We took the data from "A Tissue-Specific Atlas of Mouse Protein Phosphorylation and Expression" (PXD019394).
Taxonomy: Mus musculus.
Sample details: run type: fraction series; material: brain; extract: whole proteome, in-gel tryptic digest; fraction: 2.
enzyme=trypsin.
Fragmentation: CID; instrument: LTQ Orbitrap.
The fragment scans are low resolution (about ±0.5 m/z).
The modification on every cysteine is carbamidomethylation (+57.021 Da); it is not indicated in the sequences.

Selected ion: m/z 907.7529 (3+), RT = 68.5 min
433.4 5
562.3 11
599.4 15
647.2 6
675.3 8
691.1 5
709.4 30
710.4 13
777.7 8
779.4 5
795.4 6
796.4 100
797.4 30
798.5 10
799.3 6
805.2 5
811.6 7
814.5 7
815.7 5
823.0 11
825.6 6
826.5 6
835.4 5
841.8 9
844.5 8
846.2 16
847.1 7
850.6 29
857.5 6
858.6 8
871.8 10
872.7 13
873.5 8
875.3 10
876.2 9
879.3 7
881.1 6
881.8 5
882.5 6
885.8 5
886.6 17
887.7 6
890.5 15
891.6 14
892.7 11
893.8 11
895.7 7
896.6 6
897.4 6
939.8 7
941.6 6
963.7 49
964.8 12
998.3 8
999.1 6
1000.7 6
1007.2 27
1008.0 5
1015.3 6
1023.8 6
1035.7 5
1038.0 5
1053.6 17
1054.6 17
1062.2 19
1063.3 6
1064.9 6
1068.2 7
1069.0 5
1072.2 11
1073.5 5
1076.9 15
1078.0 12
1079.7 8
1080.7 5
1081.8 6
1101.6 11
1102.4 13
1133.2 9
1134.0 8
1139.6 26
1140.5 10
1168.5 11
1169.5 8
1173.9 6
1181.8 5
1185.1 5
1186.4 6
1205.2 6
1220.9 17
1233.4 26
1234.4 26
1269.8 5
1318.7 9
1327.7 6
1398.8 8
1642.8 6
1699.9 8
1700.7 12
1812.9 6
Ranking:
* ALVADEPEDLDTEDEGLISFEEER: strong, 90%
Monoisotopic mass: 2720.2188 Da
Share of listed intensity explained: 38%
Backbone bonds with an ion: 12 of 23
Residues whose order the peaks leave open: A1-E6, P7-E8, D9-L10, T12-E13, D14-E15, E22-R24
Explained peaks:
ion	m/z
y3	433.4
y4	562.3
b6	599.4
y5	709.4
y5 isotope	710.4
y13++	777.7
y6-NH3	779.4
y6	796.4
y6 isotope	797.4
b8	825.6
b16++	850.6
b18++	963.7
b19++	1007.2
b10-H2O	1035.7
b10	1053.6
y18++	1062.2
y9	1079.7
b11	1168.5
b11 isotope	1169.5
b13	1398.8
b15	1642.8
b16	1699.9
b17	1812.9